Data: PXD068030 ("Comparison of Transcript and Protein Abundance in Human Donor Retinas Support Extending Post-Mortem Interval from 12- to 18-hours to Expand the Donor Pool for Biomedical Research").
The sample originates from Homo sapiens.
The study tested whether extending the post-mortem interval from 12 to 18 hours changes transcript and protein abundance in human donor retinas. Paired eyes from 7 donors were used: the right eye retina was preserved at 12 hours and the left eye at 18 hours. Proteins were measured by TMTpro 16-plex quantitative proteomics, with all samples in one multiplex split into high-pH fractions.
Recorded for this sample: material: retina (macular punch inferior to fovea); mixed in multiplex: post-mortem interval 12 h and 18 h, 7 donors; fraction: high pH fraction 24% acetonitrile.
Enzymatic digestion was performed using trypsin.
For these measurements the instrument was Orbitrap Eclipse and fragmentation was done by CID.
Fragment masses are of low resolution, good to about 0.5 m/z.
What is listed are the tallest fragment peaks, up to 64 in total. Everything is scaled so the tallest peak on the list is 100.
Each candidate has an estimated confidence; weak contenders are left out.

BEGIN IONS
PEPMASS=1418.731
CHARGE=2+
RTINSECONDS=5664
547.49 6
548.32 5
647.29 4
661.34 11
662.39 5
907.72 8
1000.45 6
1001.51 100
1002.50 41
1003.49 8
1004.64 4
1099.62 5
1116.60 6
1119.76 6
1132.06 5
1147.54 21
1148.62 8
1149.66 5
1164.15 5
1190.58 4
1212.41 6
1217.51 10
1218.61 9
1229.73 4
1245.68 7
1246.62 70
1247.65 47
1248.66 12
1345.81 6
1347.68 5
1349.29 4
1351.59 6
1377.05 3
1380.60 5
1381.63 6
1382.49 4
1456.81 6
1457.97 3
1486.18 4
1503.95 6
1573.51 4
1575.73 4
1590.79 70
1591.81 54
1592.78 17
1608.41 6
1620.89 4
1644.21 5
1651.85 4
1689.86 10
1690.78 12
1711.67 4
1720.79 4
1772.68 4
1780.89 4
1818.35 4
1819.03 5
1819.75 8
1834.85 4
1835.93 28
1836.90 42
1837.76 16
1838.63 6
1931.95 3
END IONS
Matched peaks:
mz,ion
647.29,y5
661.34,b3
662.39,b3+i
1000.45,b6
1001.51,y8
1002.50,y8+i
1116.60,y9
1147.54,b7
1148.62,b7+i
1217.51,y10
1218.61,y10+i
1229.73,b8-17
1246.62,b8
1247.65,b8+i
1380.60,y11
1456.81,b10
1457.97,b10+i
1590.79,y13
1591.81,y13+i
1689.86,y14
1690.78,y14+i
1720.79,b12
1835.93,b13
1836.90,y15
1837.76,y15+i
Sequence: (tmtpro)-IENPNQFVPLYTDPQEVLEMR
Estimated probability: 99%
Formula: C121[13C]7H199N29[15N]2O39S | Calculated monoisotopic mass: 2835.4438 Da | Backbone bonds with an ion: 9 of 20 | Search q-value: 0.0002 | Observed mass: 2835.447 Da | Residues whose order the peaks leave open: I1-N3, P4-Q6, P9-L10, P14-E16, V17-R21